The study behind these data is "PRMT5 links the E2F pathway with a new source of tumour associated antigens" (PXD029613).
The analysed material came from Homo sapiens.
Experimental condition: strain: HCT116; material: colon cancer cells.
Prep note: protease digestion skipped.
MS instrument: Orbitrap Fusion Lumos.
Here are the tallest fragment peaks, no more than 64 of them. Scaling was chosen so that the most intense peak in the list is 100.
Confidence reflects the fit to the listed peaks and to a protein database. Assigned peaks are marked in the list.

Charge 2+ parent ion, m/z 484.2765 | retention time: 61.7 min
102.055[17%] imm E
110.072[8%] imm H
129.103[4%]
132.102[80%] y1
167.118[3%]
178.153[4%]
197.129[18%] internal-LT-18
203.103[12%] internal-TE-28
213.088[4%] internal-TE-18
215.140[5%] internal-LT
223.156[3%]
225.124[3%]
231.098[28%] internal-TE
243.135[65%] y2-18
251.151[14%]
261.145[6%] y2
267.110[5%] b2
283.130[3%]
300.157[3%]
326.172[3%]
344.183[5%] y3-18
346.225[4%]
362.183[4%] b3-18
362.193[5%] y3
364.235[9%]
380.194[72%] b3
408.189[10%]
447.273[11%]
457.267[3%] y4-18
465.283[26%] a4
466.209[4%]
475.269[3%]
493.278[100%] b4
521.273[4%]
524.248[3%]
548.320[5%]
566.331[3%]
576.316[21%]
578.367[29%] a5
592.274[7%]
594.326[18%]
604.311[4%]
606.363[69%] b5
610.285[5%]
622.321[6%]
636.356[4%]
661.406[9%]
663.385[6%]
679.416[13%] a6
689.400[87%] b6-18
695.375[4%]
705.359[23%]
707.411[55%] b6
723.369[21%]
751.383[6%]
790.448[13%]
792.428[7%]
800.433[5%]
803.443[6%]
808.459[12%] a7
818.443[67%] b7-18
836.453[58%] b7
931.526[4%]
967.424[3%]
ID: HELLLTEL
Posterior probability: 0.80
Runners-up: LEHLITEL (0.05)